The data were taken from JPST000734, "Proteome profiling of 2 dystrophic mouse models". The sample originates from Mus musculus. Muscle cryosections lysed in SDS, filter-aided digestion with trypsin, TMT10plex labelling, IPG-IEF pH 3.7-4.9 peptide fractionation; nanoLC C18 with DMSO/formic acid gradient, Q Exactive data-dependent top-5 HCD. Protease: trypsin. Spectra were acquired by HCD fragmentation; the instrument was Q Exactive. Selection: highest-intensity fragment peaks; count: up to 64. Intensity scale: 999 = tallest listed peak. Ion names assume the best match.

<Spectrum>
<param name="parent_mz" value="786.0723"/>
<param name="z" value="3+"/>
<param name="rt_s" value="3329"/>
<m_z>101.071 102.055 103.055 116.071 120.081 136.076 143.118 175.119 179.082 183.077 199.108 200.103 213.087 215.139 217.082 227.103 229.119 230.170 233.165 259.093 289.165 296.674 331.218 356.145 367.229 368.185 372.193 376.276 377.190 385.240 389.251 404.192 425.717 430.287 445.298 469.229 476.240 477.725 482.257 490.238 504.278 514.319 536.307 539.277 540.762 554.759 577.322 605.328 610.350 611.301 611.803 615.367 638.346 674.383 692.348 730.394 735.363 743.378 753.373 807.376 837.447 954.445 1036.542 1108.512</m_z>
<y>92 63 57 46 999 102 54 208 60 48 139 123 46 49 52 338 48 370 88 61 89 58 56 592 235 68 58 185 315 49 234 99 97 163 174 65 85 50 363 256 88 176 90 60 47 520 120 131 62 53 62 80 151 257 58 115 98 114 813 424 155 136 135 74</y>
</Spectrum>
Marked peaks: {"101.071": "Imm-Q", "102.055": "Imm-E", "136.076": "Imm-Y", "175.119": "y1", "199.108": "int PE-CO", "200.103": "int AQ", "213.087": "int DP", "215.139": "int TI", "217.082": "int DT", "227.103": "int PE", "229.119": "int ID", "230.170": "tag ion", "259.093": "int EE", "356.145": "int PEE", "367.229": "b1", "368.185": "b5-H2O^2+", "377.190": "b5^2+", "389.251": "y3", "425.717": "b6^2+", "469.229": "int PEEI", "482.257": "b2", "490.238": "b7^2+", "504.278": "y4", "539.277": "b3", "554.759": "b8^2+", "610.350": "a4", "611.301": "b9^2+", "611.803": "b9^2+ 13C", "638.346": "b4", "674.383": "y6", "735.363": "b5-H2O", "753.373": "b5", "837.447": "y7", "1036.542": "y9", "1108.512": "b8"}
Sequences that fit:
#1 (tmt)-HN(deam)GVDPEEIVAQYGIDTIR - confident
Modified residues: a TMT 6/10/11-plex tag on the N-terminus and deamidation on N2; Precursor error: +1.7 ppm; Cleavages seen: 15 of 18; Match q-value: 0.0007; Precursor neutral mass: 2355.195 Da; Residues whose order the peaks leave open: A11-Q12, G14-I15, T17-I18